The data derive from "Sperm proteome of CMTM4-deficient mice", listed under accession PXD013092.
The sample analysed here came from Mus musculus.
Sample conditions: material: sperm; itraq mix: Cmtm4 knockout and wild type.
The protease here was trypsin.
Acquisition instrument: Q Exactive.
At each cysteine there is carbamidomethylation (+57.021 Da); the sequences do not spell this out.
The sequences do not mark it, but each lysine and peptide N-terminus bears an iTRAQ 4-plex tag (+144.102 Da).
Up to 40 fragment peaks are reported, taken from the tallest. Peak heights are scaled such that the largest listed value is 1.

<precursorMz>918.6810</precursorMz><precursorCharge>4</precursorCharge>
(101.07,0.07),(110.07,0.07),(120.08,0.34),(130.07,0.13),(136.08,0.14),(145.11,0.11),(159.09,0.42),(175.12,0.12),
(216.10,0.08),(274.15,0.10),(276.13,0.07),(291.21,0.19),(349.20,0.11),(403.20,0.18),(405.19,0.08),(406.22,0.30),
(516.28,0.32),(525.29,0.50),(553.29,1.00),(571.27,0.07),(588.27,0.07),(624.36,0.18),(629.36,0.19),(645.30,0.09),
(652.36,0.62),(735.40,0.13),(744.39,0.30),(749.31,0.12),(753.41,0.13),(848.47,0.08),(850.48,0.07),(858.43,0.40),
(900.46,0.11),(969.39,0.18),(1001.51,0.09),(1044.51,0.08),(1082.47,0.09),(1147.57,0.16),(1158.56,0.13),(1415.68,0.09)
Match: EEILDNWNMFVGSQATNYGEDLTKN(+0.98)HDEL [80%]
Observed mass: 3670.695 Da
Fragment annotation: 900.46: y6, 1001.51: y7, 1415.68: y11, 274.15: b1, 403.20: b2, 516.28: b3, 629.36: b4, 744.39: b5, 858.43: b6, 1044.51: b7, 1158.56: b8, 525.29: internal-KN(+0.98)H, 101.07: imm(Q), 110.07: imm(H), 120.08: imm(F), 136.08: imm(Y), 159.09: imm(W), 145.11: tag ion